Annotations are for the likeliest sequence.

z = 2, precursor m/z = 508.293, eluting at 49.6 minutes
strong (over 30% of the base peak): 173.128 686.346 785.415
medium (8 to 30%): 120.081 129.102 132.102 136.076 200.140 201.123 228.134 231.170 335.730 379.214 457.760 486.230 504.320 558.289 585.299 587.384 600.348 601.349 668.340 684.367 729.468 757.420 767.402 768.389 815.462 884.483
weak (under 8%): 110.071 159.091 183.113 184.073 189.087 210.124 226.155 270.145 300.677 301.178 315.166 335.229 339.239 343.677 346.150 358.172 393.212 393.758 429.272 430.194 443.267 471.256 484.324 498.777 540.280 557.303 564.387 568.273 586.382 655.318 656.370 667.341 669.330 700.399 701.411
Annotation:
y1	132.102
y2	231.170
y7	815.462
b2	201.123
b3	315.166
b4	430.194
b5	558.289
b6	686.346
b6²⁺	343.677
b7	785.415
b7²⁺	393.212
b8	884.483
b2-H2O	183.113
b5-H2O	540.280
b6-H2O	668.340
b7-H2O	767.402
b7-NH3	768.389
a2	173.128
a7	757.420
internal IN-CO	200.140
internal IN	228.134
internal NDK	358.172
internal INDK	471.256
internal NDKQ	486.230
Rank 1: SINDKQVVL - high
Formula: C44H78N12O15
Theoretical neutral mass: 1014.5710 Da
Matched intensity: 57%
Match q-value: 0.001
From protein: 3-ketodihydrosphingosine reductase (KDSR, Q06136)
Location: 80-88
Taxon: Homo sapiens
Neutral mass: 1014.571 Da

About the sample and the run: Organism of origin: Homo sapiens. Sample conditions: extract: HLA-I bound peptides (immunoprecipitation). These are peptides measured without any protease digest. How were the spectra acquired? On Orbitrap Fusion Lumos, using HCD.